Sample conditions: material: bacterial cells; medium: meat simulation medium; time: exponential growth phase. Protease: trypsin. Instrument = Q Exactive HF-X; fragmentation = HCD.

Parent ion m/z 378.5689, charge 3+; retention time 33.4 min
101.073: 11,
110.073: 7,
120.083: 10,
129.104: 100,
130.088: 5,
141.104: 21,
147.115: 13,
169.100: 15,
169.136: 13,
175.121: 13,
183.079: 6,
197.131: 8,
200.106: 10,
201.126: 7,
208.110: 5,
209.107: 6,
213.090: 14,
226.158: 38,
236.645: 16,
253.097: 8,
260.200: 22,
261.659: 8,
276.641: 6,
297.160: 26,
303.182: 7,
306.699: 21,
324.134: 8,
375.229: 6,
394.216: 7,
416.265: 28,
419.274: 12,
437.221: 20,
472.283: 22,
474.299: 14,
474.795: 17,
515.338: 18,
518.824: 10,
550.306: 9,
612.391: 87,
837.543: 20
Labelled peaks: 175.121: y1, 303.182: y2, 416.265: y3, 515.338: y4, 612.391: y5, 306.699: y5²⁺, 837.543: y7, 419.274: y7²⁺, 518.824: y9²⁺, 169.100: b2, 297.160: b3, 394.216: b4, 261.659: b5²⁺, 474.795: y8-NH3²⁺, 141.104: a2, 169.136: PV-CO internal, 197.131: PV internal, 200.106: AQ internal, 226.158: PK internal, 101.073: imm Q
Shortlist:
1) PAQPKPVIQR, probability 99%
Chemical formula: C51H88N16O13
Share of listed intensity explained: 56%
Measured neutral mass: 1132.685 Da
Specificity: one end was not made by the enzyme
Residues whose order the peaks leave open: none